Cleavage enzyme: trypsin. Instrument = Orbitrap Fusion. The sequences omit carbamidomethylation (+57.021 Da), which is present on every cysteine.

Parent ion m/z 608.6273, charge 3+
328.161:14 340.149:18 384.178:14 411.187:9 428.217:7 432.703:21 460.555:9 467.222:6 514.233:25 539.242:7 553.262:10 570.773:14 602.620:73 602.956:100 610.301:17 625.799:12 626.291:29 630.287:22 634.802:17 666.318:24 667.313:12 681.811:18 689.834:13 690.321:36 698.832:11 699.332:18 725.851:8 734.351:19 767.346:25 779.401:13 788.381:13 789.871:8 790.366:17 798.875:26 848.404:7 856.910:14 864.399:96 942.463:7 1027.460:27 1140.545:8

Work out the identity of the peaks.
y3: 467.222
y4: 630.287
y5: 767.346
y5 2+: 384.178
y6: 864.399
y6 2+: 432.703
y7: 1027.460
y7 2+: 514.233
y8: 1140.545
y8 2+: 570.773
y9 2+: 634.802
y10 2+: 698.832
y11 2+: 734.351
y12 2+: 798.875
y13 2+: 848.404
b4: 428.217
y9-H2O 2+: 625.799
y9-NH3 2+: 626.291
y10-H2O 2+: 689.834
y10-NH3 2+: 690.321
y12-H2O 2+: 789.871
y12-NH3 2+: 790.366
b3-NH3: 340.149
b4-NH3: 411.187
b5-NH3: 539.242
b6-H2O: 666.318
b6-NH3: 667.313
b7-H2O: 779.401
b8-H2O: 942.463
precursor-H2O 3+: 602.620
precursor-NH3 3+: 602.956
int(AQQ): 328.161
y10 2+ isotope: 699.332

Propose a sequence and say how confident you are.
- QVEAQQIYPHYYER - 99%

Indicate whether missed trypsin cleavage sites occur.
None were missed.

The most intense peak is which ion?
You are looking at precursor-NH3 3+ at m/z 602.956, which corresponds to the whole peptide after loss of ammonia.